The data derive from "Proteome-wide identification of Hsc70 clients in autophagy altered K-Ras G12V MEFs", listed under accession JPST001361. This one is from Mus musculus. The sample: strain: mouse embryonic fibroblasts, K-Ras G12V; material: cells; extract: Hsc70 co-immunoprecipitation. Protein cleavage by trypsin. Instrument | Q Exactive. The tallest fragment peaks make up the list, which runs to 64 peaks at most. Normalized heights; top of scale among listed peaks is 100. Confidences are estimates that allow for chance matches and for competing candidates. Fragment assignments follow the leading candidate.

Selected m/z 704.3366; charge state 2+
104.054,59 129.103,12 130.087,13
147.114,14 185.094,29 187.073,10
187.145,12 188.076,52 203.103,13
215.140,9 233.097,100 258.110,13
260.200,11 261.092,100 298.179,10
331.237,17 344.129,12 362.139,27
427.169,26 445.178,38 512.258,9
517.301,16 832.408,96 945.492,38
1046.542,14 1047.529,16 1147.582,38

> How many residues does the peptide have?
It contains 13 residues.

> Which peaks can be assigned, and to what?
147.114 (y1); 260.200 (y2); 331.237 (y3); 517.301 (y5); 832.408 (y8); 945.492 (y9); 1046.542 (y10); 1147.582 (y11); 261.092 (b2); 362.139 (b3); 129.103 (y1-H2O); 130.087 (y1-NH3); 344.129 (b3-H2O); 445.178 (b4-H2O); 233.097 (a2); 185.094 (internal TT-H2O); 187.073 (internal EG); 187.145 (internal TI-CO); 203.103 (internal TT); 215.140 (internal TI); 258.110 (internal GEA); 104.054 (imm. M)

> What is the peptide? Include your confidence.
  METTIEGEGEALK (99%)

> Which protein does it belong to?
Cordon-bleu protein-like 1 (Cobll1, Q3UMF0), residues 622 to 634.

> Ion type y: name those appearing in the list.
y1, y2, y3, y5, y8, y9, y10 and y11.

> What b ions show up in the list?
b2 and b3.